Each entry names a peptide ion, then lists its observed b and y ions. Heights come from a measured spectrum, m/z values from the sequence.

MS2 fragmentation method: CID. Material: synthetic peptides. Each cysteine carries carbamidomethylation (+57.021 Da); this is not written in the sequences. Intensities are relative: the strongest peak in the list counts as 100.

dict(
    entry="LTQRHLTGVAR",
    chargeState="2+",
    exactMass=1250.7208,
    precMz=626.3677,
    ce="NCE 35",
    x=[246.156,402.246,454.259,455.272,499.299,503.294,519.302,539.312,569.826,616.378,636.358,749.442,753.437,850.489,1006.579,1077.616],
    intensity=[8,17,21,8,38,54,8,17,8,71,4,17,100,4,21,46],
    ion=["y2","y4","b8^2","y8^2","b4","y5","y9^2","b10^2","y10^2","y6","b5","b6","y7","b7","b9","b10"]
)

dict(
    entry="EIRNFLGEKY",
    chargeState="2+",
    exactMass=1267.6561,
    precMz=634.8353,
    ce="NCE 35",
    x=[310.176,399.235,435.721,439.219,480.251,496.240,513.278,513.772,544.298,570.314,609.324,660.346,756.393,773.430,830.452,870.436,959.495,1026.537,1087.589],
    intensity=[18,5,2,2,1,18,6,2,16,67,6,9,8,52,30,3,100,2,7],
    ion=["y2","b3","y7^2","y3","b8^2","y4","b4","y8^2","b9^2","y9^2","y5","b5","y6","b6","b7","y7","b8","y8","b9"]
)

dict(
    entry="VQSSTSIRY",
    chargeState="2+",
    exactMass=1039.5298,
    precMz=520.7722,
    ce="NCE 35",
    x=[182.081,228.134,315.166,338.182,402.198,430.235,451.266,471.238,503.246,538.298,639.346,703.362,726.378,813.410,859.463],
    intensity=[1,34,6,8,1,20,4,8,25,8,8,1,15,100,3],
    ion=["y1","b2","b3","y2","b4","b8^2","y3","y8^2","b5","y4","y5","b7","y6","y7","b8"]
)

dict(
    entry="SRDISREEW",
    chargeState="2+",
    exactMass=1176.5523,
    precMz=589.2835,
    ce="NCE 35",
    x=[205.097,244.140,280.145,334.140,358.196,359.167,422.717,463.182,472.251,487.239,545.767,559.283,619.283,706.315,715.385,819.400,844.427,934.427,973.470],
    intensity=[13,5,1,1,13,77,23,3,20,100,2,12,3,9,3,79,3,20,7],
    ion=["y1","b2","b5^2","y2","b6^2","b3","b7^2","y3","b4","b8^2","y8^2","b5","y4","y5","b6","y6","b7","y7","b8"]
)

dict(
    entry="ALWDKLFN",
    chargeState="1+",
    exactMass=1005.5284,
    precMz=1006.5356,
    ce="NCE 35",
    x=[486.235,521.308,614.330,636.335,727.414,874.482],
    intensity=[33,17,50,17,100,50],
    ion=["b4","y4","b5","y5","b6","b7"]
)

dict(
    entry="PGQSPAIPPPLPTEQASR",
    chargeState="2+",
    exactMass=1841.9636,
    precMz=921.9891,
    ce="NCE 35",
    x=[283.140,370.172,538.262,596.820,651.346,748.399,788.390,998.527,1055.588,1095.579,1192.632,1305.716,1473.806],
    intensity=[2,4,3,2,29,2,3,2,2,3,100,2,3],
    ion=["b3","b4","b6","y11^2","b7","b8","y7","y9","b11","y10","y11","y12","y14"]
)

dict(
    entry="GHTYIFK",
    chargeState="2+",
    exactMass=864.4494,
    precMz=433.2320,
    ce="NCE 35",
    x=[147.113,195.088,294.181,296.135,404.721,407.265,459.199,570.329,572.283,671.376,719.351],
    intensity=[9,48,15,11,14,14,3,29,14,100,22],
    ion=["y1","b2","y2","b3","y6^2","y3","b4","y4","b5","y5","b6"]
)

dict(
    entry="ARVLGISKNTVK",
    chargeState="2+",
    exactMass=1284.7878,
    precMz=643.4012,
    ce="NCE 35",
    x=[228.146,246.181,327.214,347.229,395.245,413.269,423.756,440.298,461.272,470.290,480.298,497.319,520.814,529.832,570.348,589.367,607.883,610.404,676.399,697.436,789.483,825.531,846.504,939.573,959.588,1040.621,1058.657,1139.690],
    intensity=[8,5,7,6,2,6,2,25,31,22,2,17,15,25,30,5,5,100,15,28,3,46,8,19,7,14,13,21],
    ion=["b2","y2","b3","y3","y7^2","b8^2","y8^2","b4","y4","b9^2","y9^2","b5","b10^2","y10^2","b11^2","y5","y11^2","b6","y6","b7","y7","b8","y8","b9","y9","b10","y10","b11"]
)

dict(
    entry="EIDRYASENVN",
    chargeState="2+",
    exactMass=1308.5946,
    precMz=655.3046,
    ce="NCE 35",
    x=[232.129,346.172,475.215,514.262,539.744,562.247,589.278,590.783,633.284,677.325,748.362,796.347,835.394,964.437,1067.475,1078.480,1177.548],
    intensity=[2,5,3,2,23,15,100,9,7,3,19,1,7,18,2,11,14],
    ion=["y2","y3","y4","b4","b9^2","y5","b10^2","y10^2","y6","b5","b6","y7","b7","b8","y9","b9","b10"]
)